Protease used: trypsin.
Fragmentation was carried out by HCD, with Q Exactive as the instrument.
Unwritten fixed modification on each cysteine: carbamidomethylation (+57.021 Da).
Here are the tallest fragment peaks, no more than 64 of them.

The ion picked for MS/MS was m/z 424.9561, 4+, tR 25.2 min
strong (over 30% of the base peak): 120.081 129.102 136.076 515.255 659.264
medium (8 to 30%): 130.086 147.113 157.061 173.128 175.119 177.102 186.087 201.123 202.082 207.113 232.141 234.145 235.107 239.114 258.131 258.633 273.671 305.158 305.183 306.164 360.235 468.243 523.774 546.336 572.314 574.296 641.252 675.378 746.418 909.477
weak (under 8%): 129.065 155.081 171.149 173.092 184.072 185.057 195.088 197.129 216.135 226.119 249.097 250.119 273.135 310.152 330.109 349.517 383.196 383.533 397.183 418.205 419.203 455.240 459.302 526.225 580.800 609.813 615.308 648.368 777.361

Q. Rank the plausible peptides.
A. SNNYATHYAESVKGR (firm, 99%)

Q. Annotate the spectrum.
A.
m/z 136.076: imm Y
m/z 175.119: y_1
m/z 184.072: b_2-H2O
m/z 185.057: b_2-NH3
m/z 202.082: b_2
m/z 232.141: y_2
m/z 273.671: y_5(2+)
m/z 310.152: int. ATH
m/z 349.517: y_9(3+)
m/z 360.235: y_3
m/z 383.196: y_10(3+)
m/z 383.533: y_10(3+) iso1
m/z 455.240: y_8(2+)
m/z 459.302: y_4
m/z 515.255: y_9-NH3(2+)
m/z 523.774: y_9(2+)
m/z 546.336: y_5
m/z 574.296: y_10(2+)
m/z 609.813: y_11(2+)
m/z 675.378: y_6
m/z 746.418: y_7
m/z 909.477: y_8

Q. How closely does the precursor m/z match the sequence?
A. Calc. m/z 424.9564, error -0.7 ppm.